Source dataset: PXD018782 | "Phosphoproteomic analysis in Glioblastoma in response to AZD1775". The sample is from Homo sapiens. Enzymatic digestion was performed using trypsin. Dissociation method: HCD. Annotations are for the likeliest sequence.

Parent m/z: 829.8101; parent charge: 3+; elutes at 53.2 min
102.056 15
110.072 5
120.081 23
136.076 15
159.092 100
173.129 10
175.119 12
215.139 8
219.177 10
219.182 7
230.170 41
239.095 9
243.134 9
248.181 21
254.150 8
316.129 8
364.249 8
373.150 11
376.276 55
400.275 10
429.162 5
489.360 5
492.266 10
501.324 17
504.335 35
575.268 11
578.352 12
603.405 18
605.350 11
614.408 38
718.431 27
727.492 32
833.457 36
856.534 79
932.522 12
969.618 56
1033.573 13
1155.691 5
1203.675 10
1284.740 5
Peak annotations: 376.276 = y1 | 504.335 = y2 | 603.405 = y3 | 718.431 = y4 | 833.457 = y5 | 932.522 = y6 | 1033.573 = y7 | 1203.675 = y9 | 400.275 = b2 | 501.324 = b3 | 614.408 = b4 | 727.492 = b5 | 856.534 = b6 | 969.618 = b7 | 1155.691 = b8 | 1284.740 = b9 | 215.139 = internal LT | 243.134 = internal IE | 316.129 = internal WE | 373.150 = internal WEG | 102.056 = imm. E | 159.092 = imm. W | 230.170 = tag ion
Sequences that fit: {"[TMT6plex]-GLTLIELWEGLTVDDVQK[TMT6plex]": 0.99}
PTMs: a TMT 6/10/11-plex tag on the N-terminus and a TMT 6/10/11-plex tag on K18
Formula: C108[13C]8H189N23[15N]2O34
Calculated monoisotopic mass: 2486.4038 Da
Error: +1.9 ppm
Explained intensity: 78%
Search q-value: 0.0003
Protein: Succinyl-CoA:3-ketoacid coenzyme A transferase 1, mitochondrial (OXCT1, P55809)
Precursor neutral mass: 2486.408 Da